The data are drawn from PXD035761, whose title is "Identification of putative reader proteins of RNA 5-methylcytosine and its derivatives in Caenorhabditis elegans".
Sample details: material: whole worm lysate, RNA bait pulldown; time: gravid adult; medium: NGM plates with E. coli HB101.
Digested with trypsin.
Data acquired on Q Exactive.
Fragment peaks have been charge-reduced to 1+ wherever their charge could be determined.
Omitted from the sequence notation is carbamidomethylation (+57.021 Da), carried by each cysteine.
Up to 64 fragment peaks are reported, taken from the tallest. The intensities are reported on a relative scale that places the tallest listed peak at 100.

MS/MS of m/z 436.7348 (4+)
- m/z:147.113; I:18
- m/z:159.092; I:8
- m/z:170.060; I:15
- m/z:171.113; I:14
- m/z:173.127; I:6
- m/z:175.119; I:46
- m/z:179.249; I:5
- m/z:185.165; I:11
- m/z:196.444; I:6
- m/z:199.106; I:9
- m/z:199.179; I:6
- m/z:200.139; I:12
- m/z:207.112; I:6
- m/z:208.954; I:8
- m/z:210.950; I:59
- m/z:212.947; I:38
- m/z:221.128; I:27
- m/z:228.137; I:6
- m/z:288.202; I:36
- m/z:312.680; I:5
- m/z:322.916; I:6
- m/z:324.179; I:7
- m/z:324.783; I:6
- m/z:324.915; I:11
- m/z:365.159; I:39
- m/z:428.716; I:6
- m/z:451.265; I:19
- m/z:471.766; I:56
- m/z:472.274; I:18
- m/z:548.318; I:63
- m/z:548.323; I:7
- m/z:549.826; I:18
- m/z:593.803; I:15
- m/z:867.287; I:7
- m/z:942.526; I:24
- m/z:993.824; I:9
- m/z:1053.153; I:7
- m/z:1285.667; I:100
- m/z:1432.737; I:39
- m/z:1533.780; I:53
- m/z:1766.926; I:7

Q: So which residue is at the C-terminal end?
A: That is arginine (R).

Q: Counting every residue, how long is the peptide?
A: It contains 14 residues.

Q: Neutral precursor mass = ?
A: Multiplying (m/z − 1.00728) by 4 gives a neutral mass of 1742.910 Da.

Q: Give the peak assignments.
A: y(1) +R at 175.119 | y(2) +I at 288.202 | y(3) +Y at 451.265 | y(4) +P at 548.318 | y(7) +TRH at 942.526 | y(7)^2+ at 471.766 | y(9)^2+ +ED at 593.803 | y(10) +V at 1285.667 | y(11) +F at 1432.737 | y(12) +T at 1533.780 | int PT-CO at 171.113 | int PT at 199.106

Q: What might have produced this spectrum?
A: LPTFVEDTRHPYIR (confident, 99%)